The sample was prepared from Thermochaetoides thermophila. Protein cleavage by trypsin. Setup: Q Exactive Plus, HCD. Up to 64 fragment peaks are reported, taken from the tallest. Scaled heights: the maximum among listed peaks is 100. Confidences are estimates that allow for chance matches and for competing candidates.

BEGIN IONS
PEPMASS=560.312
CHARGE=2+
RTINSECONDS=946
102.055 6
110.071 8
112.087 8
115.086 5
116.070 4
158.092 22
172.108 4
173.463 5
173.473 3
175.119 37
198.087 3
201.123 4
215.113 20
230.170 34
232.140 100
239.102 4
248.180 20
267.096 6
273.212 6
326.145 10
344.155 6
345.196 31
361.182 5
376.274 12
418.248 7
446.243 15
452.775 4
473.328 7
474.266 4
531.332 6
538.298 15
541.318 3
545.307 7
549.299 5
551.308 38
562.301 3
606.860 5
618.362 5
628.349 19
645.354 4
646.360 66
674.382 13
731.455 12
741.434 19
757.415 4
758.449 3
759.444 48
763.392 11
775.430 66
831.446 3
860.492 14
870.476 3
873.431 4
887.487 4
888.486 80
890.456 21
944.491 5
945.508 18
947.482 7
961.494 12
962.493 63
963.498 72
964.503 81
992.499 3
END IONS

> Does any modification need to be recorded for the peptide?
Yes, as follows: a TMT 6/10/11-plex tag on the N-terminus.

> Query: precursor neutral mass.
(m/z − 1.00728) × 2 = 1118.609 Da.

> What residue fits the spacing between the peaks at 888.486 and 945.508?
The residue mass of glycine (G) is 57.021, which matches the gap of 57.022.

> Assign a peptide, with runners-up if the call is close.
[+229.1629]-DTLSLEGR, 99%

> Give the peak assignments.
ion	m/z
y1	175.119
y2	232.140
y3	361.182
y4	474.266
y6	674.382
y7	775.430
b1	345.196
b2	446.243
b4	646.360
b5	759.444
b6	888.486
b7	945.508
y1-NH3	158.092
y2-NH3	215.113
y3-NH3	344.155
y7-H2O	757.415
b3-H2O	541.318
b4-H2O	628.349
b5-H2O	741.434
b6-H2O	870.476
a2	418.248
a3	531.332
a4	618.362
a6	860.492
p-H2O++	551.308
internal LS	201.123
imm E	102.055
imm R-NH3	112.087
tag ion	230.170

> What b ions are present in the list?
b1, b2, b4, b5, b6 and b7.

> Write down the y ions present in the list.
y1, y2, y3, y4, y6 and y7.

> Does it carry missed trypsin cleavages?
Zero missed sites.

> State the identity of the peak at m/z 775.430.
Peak at m/z 775.430, assigned y7: the last 7 residues (TLSLEGR), charge 1+.